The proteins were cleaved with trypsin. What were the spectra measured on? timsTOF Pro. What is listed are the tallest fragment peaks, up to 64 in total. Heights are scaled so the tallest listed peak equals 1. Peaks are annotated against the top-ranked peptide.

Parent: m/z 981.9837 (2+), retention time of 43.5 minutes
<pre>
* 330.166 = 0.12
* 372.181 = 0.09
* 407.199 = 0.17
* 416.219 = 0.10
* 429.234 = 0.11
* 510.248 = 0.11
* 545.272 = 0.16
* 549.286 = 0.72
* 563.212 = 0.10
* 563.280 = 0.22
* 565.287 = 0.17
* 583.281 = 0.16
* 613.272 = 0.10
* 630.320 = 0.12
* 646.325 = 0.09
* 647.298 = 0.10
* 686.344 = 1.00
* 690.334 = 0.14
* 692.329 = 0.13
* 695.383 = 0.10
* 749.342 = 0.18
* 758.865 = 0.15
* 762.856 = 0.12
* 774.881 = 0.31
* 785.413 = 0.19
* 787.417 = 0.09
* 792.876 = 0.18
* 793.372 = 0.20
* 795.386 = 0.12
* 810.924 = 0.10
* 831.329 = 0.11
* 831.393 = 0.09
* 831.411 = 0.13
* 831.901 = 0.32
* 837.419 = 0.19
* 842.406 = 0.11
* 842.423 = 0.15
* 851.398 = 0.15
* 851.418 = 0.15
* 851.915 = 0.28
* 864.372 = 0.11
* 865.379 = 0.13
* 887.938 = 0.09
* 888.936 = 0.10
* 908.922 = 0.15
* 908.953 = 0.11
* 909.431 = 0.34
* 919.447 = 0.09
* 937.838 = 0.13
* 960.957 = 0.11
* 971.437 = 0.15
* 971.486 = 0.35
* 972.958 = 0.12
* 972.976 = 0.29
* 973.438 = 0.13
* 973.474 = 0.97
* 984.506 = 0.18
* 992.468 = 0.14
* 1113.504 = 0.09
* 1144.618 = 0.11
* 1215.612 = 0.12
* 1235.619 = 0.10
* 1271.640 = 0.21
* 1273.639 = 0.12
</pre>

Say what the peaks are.
549.286 y5
686.344 y6 +H
785.413 y7 +V
971.486 y8 +W
1271.640 y11 +GN(+0.98)K
831.393 y14++ +NFE
887.938 y15++ +I
416.219 b4
563.280 b5 +F
692.329 b6 +E
749.342 b7 +G
864.372 b8 +N(+0.98)
992.468 b9 +K
851.418 b15++
908.922 b16++ +D
545.272 b5-H2O
792.876 b14-H2O++
793.372 b14-NH3++
842.406 b15-H2O++
972.976 parent-H2O++
973.474 parent-NH3++
851.915 b15++ M+1

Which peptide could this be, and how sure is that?
STINFEGN(+0.98)KWVHTSVDK (prob. 98%)

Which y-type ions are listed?
y5, y6, y7, y8, y11, y14 and y15.

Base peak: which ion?
mz=686.344; ion=y6; description=the last 6 residues (HTSVDK), charge 1+

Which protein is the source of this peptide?
Lipocalin/cytosolic fatty-acid binding domain-containing protein (EDS130_LOCUS25944, A0A814XC43, Adineta ricciae), residues 87 to 103 (shared; other genes: 1).